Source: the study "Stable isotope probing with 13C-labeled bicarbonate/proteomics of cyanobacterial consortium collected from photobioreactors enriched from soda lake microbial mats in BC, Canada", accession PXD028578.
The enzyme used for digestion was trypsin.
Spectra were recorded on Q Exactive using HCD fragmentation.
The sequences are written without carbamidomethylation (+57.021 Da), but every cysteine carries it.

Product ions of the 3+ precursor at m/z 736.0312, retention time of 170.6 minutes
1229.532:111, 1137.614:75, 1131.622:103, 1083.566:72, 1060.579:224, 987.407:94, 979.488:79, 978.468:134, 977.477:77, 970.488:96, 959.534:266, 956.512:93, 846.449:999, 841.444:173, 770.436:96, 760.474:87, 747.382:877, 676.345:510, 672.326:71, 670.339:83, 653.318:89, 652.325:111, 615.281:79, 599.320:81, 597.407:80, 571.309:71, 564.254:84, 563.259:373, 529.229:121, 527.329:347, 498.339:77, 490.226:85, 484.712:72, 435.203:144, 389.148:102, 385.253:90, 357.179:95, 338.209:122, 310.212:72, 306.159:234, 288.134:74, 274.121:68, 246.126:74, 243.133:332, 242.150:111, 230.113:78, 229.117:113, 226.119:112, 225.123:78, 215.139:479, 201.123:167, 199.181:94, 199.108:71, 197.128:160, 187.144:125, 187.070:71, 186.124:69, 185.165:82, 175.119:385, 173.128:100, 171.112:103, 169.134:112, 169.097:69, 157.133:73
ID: EIIENACSSAATIVAIQEMR (high, 99%)
PTMs: only the fixed ones; Molecular formula: C91H156N26O33S2; Calculated mass: 2205.0770 Da; Intensity explained: 60%; Cleavages seen: 12 of 19; Observed mass: 2205.072 Da
Peak labels: 171.11 -> int. VA, 175.12 -> y1, 215.14 -> a2, 225.12 -> b2-H2O, 230.11 -> int. SAA, 242.15 -> int. IQ, 243.13 -> b2, 306.16 -> y2, 338.21 -> b3-H2O, 357.18 -> int. IEN, 389.15 -> int. QEM, 435.20 -> y3, 563.26 -> y4, 652.33 -> b6-H2O, 653.32 -> b6-NH3, 670.34 -> b6, 676.35 -> y5, 747.38 -> y6, 846.45 -> y7, 959.53 -> y8, 987.41 -> b9-NH3, 1060.58 -> y9, 1131.62 -> y10